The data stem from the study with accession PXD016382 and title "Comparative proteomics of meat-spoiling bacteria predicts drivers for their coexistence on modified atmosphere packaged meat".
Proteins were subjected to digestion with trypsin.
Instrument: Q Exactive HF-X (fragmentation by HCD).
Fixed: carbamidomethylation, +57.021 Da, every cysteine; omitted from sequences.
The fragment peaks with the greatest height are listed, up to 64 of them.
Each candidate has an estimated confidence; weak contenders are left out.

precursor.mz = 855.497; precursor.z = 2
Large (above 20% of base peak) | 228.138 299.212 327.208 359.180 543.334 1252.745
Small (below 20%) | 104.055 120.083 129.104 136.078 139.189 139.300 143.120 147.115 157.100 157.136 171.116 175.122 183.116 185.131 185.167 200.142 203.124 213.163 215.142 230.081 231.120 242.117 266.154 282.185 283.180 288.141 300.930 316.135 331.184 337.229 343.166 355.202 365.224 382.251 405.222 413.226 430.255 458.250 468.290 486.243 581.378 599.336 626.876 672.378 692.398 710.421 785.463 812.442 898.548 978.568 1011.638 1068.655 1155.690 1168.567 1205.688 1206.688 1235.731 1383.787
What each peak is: 175.122 (y1 +R) | 543.334 (y5) | 672.378 (y6 +E) | 785.463 (y7 +I) | 898.548 (y8 +I) | 1011.638 (y9 +L) | 1068.655 (y10 +G) | 1155.690 (y11 +S) | 1252.745 (y12 +P) | 626.876 (y12++) | 1383.787 (y13 +M) | 692.398 (y13++) | 157.100 (b2 +VG) | 228.138 (b3 +A) | 327.208 (b4 +V) | 458.250 (b5 +M) | 812.442 (b9) | 129.104 (a2) | 200.142 (a3) | 299.212 (a4) | 430.255 (a5) | 143.120 (int(AV-CO)) | 157.136 (int(AL-CO)) | 171.116 (int(AV)) | 185.131 (int(AL)) | 203.124 (int(VM-CO)) | 231.120 (int(VM)) | 242.117 (int(PSG)) | 316.135 (int(MPS)) | 355.202 (int(PSGL)) | 359.180 (int(GAVM)) | 468.290 (int(PSGLI)) | 581.378 (int(PSGLII)) | 104.055 (Imm-M)
Candidate: VGAVMPSGLIIEPSALR
Estimated confidence: 0.99
Next best: none
Modifications: none | Explained intensity: 78% | Cleavages seen: 12 of 16 | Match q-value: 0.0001 | Residues whose order the peaks leave open: V1-G2, P13-L16